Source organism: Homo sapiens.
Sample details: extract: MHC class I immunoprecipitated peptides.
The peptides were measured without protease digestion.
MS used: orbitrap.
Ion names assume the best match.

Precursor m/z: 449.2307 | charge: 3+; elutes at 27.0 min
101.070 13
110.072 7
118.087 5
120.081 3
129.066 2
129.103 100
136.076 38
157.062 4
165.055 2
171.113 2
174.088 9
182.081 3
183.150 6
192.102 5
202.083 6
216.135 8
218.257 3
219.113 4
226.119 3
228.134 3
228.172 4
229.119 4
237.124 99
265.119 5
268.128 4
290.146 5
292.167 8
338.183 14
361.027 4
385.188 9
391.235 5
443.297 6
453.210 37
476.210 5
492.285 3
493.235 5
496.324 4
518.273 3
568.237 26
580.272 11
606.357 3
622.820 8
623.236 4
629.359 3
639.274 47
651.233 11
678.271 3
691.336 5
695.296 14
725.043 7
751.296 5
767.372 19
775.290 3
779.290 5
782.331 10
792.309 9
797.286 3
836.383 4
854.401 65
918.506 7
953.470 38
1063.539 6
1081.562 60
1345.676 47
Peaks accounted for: 182.08: y1 +Y | 338.18: y2 +R | 453.21: y3 +D | 568.24: y4 +D | 639.27: y5 +A | 767.37: y6 +K | 854.40: y7 +S | 953.47: y8 +V | 1081.56: y9 +K | 622.82: y10++ +Y | 265.12: b2 +TY | 492.29: b4 +KV | 237.12: a2 | 1345.68: parent | 216.14: SK internal | 228.17: KV internal | 292.17: YK internal | 391.24: YKV internal | 443.30: KVSK internal | 136.08: Y immonium
Top candidate: TYKVSKADDRY
Estimated confidence: 99%
Mods: none | Elemental formula: C59H92N16O20 | Share of listed intensity explained: 62% | Bonds covered: 10 of 10 | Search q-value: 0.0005 | Source protein: Glutamine and serine-rich protein 1 (QSER1, Q2KHR3) | Taxon: Homo sapiens